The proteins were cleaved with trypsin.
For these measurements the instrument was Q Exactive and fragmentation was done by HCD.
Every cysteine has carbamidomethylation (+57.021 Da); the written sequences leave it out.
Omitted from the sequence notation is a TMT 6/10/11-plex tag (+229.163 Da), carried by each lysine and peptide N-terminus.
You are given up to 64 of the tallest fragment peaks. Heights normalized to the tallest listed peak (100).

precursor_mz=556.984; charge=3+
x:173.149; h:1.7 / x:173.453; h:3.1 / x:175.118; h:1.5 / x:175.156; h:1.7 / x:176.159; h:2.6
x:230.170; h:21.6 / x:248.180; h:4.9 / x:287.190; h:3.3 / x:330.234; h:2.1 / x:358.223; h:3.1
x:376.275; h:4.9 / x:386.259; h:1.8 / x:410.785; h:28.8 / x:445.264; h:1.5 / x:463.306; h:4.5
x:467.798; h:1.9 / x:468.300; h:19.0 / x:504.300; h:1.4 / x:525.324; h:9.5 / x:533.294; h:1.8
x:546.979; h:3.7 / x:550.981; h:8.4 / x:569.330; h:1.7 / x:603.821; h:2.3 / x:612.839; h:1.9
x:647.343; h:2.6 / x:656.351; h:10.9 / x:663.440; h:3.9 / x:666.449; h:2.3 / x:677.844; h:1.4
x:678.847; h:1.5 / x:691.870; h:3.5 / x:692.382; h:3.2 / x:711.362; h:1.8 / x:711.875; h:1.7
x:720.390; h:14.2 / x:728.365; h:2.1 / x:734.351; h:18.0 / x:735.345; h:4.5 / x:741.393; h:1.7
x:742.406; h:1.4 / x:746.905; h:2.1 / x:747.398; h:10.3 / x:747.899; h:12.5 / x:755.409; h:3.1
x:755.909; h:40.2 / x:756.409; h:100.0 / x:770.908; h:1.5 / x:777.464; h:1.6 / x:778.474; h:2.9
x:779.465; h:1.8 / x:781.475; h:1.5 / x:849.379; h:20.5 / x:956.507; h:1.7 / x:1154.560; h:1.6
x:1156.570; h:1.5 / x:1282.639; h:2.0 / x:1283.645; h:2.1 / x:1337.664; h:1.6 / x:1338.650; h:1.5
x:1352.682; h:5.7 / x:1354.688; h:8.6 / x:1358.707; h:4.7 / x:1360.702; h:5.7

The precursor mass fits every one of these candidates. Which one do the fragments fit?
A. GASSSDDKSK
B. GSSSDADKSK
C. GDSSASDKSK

A, which is GASSSDDKSK.

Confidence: 99%
Ions assigned:
y_1 376.275
y_2 463.306
y_3++ 410.785
y_4++ 468.300
y_6++ 569.330
y_7++ 612.839
y_8++ 656.351
y_9++ 691.870
b_1 287.190
b_2 358.223
b_3 445.264
b_6 734.351
b_7 849.379
b_8++ 603.821
b_9++ 647.343
a_2 330.234
precursor-H2O+++ 550.981
tag ion 230.170